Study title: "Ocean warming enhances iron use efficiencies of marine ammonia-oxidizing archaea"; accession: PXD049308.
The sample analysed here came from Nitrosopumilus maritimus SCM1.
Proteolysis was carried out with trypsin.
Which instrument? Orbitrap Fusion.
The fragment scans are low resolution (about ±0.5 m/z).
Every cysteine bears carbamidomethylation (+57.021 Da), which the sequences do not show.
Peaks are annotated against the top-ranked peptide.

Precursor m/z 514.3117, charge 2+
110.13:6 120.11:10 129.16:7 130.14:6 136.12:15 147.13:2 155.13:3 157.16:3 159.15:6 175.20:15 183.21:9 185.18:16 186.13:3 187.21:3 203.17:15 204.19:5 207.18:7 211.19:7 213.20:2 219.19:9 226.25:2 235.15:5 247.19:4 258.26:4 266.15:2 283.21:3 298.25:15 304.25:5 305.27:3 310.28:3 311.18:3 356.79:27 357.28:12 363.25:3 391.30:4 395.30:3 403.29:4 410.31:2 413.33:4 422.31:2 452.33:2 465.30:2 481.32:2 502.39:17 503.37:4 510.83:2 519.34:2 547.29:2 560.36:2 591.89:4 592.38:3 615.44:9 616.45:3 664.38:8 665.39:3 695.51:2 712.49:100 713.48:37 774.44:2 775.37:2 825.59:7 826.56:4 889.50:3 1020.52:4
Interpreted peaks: 403.29 y3, 502.39 y4, 615.44 y5, 712.49 y6, 356.79 y6^2, 203.17 b2, 413.33 b4, 157.16 y1-18, 695.51 y6-17, 185.18 b2-18, 298.25 b3-18, 395.30 b4-18, 175.20 y1 or a2, 503.37 y4 13C, 616.45 y5 13C, 713.48 y6 13C
Possible sequences:
  TTIPIVIDR (confidence 99%)
Mods: none | Mass error: +1.5 ppm | Bonds covered: 5 of 8 | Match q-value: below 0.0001 | Precursor neutral mass: 1026.609 Da | Order not fixed by the main ion series: I7-R9